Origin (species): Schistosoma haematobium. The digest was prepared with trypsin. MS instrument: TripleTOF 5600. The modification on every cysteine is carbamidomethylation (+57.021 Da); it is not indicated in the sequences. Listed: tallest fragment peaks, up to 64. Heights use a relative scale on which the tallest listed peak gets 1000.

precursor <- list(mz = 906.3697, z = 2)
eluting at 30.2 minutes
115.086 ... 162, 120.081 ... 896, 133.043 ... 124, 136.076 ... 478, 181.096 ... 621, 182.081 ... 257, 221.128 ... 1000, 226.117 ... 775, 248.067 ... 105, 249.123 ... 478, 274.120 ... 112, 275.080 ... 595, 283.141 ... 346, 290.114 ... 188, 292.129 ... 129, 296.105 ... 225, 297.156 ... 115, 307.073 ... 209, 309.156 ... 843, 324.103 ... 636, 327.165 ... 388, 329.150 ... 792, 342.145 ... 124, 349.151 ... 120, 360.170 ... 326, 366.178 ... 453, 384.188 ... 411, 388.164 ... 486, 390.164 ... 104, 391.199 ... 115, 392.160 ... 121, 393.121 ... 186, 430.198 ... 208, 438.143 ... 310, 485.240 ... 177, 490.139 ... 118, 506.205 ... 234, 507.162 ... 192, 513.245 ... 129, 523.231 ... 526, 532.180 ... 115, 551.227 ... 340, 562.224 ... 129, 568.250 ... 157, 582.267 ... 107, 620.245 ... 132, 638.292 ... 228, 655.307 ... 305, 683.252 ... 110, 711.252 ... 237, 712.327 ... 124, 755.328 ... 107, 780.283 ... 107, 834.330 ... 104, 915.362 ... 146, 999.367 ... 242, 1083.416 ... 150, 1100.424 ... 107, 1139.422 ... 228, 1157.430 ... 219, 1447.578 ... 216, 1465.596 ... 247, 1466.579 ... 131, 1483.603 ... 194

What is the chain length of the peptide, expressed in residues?
The peptide is 16 residues long.

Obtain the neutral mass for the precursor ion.
With 1.00728 as the proton mass, (m/z − 1.00728) × 2 = 1810.725 Da.

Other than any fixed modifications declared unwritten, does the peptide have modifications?
No, nothing to report.

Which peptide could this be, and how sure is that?
1. YCGGLCSSNTGPQTFY (firm)

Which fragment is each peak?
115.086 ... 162 [unassigned], 120.081 ... 896 [Imm-F], 133.043 ... 124 [Imm-C(cam)], 136.076 ... 478 [Imm-Y], 181.096 ... 621 [unassigned], 182.081 ... 257 [y1], 221.128 ... 1000 [unassigned], 226.117 ... 775 [unassigned], 248.067 ... 105 [unassigned], 249.123 ... 478 [unassigned], 274.120 ... 112 [unassigned], 275.080 ... 595 [int(CGG)], 283.141 ... 346 [int(GPQ)], 290.114 ... 188 [unassigned], 292.129 ... 129 [unassigned], 296.105 ... 225 [a2], 297.156 ... 115 [unassigned], 307.073 ... 209 [unassigned], 309.156 ... 843 [int(PQT-H2O)], 324.103 ... 636 [b2], 327.165 ... 388 [int(PQT)], 329.150 ... 792 [y2], 342.145 ... 124 [unassigned], 349.151 ... 120 [unassigned], 360.170 ... 326 [unassigned], 366.178 ... 453 [unassigned], 384.188 ... 411 [int(TGPQ)], 388.164 ... 486 [int(CGGL)], 390.164 ... 104 [int(SSNT)], 391.199 ... 115 [unassigned], 392.160 ... 121 [unassigned], 393.121 ... 186 [unassigned], 430.198 ... 208 [y3], 438.143 ... 310 [b4], 485.240 ... 177 [unassigned], 490.139 ... 118 [unassigned], 506.205 ... 234 [unassigned], 507.162 ... 192 [unassigned], 513.245 ... 129 [unassigned], 523.231 ... 526 [a5], 532.180 ... 115 [unassigned], 551.227 ... 340 [b5], 562.224 ... 129 [unassigned], 568.250 ... 157 [unassigned], 582.267 ... 107 [unassigned], 620.245 ... 132 [unassigned], 638.292 ... 228 [y5-NH3], 655.307 ... 305 [y5], 683.252 ... 110 [unassigned], 711.252 ... 237 [b6], 712.327 ... 124 [y6], 755.328 ... 107 [unassigned], 780.283 ... 107 [b7-H2O], 834.330 ... 104 [unassigned], 915.362 ... 146 [unassigned], 999.367 ... 242 [b9], 1083.416 ... 150 [unassigned], 1100.424 ... 107 [b10], 1139.422 ... 228 [b11-H2O], 1157.430 ... 219 [b11], 1447.578 ... 216 [unassigned], 1465.596 ... 247 [b14-H2O], 1466.579 ... 131 [b14-NH3], 1483.603 ... 194 [b14]

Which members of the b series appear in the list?
b2, b4, b5, b6, b9, b10, b11 and b14.